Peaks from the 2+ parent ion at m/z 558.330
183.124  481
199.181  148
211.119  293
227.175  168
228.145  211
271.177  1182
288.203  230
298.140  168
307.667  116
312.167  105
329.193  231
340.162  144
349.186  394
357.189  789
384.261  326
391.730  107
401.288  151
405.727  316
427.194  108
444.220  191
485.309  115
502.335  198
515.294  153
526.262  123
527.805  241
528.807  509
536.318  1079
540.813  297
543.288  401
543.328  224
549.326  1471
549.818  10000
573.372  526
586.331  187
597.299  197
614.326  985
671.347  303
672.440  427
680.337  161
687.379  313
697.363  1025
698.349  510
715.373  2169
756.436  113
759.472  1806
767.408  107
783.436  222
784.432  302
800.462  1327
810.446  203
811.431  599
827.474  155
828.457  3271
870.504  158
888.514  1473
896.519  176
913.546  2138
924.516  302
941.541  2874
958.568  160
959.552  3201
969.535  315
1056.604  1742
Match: RAESVATLLR (99%)
Modifications: none
Formula: C47H86N16O15
Intensity explained: 86%
Bonds covered: 9 of 9
Protein: OmpA family protein (CT1353, Q8KCR0)
Protein's organism: Chlorobaculum tepidum
Neutral mass: 1114.645 Da
Peak identities:
| m/z | ion |
|---|---|
| 199.181 | internal LL-CO |
| 211.119 | b2-NH3 |
| 227.175 | internal LL |
| 228.145 | b2 |
| 271.177 | y2-NH3 |
| 288.203 | y2 |
| 307.667 | b6(2+) |
| 329.193 | a3 |
| 340.162 | b3-NH3 |
| 349.186 | b7-H2O(2+) |
| 357.189 | b3 |
| 384.261 | y3-NH3 |
| 401.288 | y3 |
| 405.727 | b8-H2O(2+) |
| 427.194 | b4-NH3 |
| 444.220 | b4 |
| 485.309 | y4-NH3 |
| 502.335 | y4 |
| 515.294 | a5 |
| 526.262 | b5-NH3 |
| 543.288 | b5 |
| 549.326 | precursor-H2O(2+) |
| 549.818 | precursor-NH3(2+) |
| 573.372 | y5 |
| 586.331 | a6 |
| 597.299 | b6-NH3 |
| 614.326 | b6 |
| 672.440 | y6 |
| 687.379 | a7 |
| 697.363 | b7-H2O |
| 698.349 | b7-NH3 |
| 715.373 | b7 |
| 759.472 | y7 |
| 800.462 | a8 |
| 810.446 | b8-H2O |
| 811.431 | b8-NH3 |
| 828.457 | b8 |
| 870.504 | y8-H2O |
| 888.514 | y8 |
| 913.546 | a9 |
| 924.516 | b9-NH3 |
| 941.541 | b9 |
| 959.552 | y9 |

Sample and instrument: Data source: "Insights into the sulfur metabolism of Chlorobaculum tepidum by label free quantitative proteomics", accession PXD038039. Sample source (organism): Chlorobaculum tepidum TLS. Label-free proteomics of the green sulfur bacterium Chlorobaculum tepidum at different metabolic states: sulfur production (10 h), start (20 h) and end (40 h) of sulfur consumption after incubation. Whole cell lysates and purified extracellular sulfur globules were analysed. The proteins had been digested by trypsin. Fragmentation = HCD.